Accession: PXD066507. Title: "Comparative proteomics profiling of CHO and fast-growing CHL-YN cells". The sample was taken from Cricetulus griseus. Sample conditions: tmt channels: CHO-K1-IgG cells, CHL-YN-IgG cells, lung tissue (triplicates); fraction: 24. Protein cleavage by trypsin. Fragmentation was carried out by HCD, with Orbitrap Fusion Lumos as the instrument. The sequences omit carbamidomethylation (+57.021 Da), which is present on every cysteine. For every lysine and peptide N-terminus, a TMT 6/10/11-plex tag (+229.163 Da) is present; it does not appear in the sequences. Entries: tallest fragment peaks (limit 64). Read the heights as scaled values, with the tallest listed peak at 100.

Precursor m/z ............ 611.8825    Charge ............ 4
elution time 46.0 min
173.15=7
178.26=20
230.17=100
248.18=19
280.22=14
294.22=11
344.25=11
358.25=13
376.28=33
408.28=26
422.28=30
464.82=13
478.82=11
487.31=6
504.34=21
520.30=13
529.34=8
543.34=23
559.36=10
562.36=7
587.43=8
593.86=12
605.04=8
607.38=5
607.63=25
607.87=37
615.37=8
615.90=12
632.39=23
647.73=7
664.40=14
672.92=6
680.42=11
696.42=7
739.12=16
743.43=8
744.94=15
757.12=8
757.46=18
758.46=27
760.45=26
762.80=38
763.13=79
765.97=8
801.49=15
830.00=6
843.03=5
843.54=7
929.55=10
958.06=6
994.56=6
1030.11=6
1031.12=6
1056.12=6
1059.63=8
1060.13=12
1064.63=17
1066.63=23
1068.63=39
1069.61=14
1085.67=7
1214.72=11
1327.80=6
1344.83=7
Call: KQQLEELKQQQK
Assignment confidence: 0.99
Alternative assignments: nothing close
Precursor error: +3.1 ppm
Intensity explained: 52%
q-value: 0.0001
Organism: Cricetulus griseus
Fragment matches: 230.17 tag ion; 294.22 b1²⁺; 358.25 b2²⁺; 376.28 y1; 422.28 b3²⁺; 478.82 b4²⁺; 487.31 y2-NH3; 504.34 y2; 543.34 b5²⁺; 559.36 y5²⁺; 562.36 b8³⁺; 587.43 b1; 605.04 b9³⁺; 607.38 precursor-H2O⁴⁺; 607.63 precursor-NH3⁴⁺; 607.87 b6²⁺; 615.37 y3-NH3; 615.90 y6²⁺; 632.39 y3; 647.73 b10³⁺; 664.40 b7²⁺; 680.42 y7²⁺; 743.43 y4-NH3; 744.94 y8²⁺; 760.45 y4; 801.49 y9²⁺; 843.03 b8²⁺; 843.54 b3; 929.55 y11²⁺; 1085.67 b5; 1214.72 b6; 1327.80 b7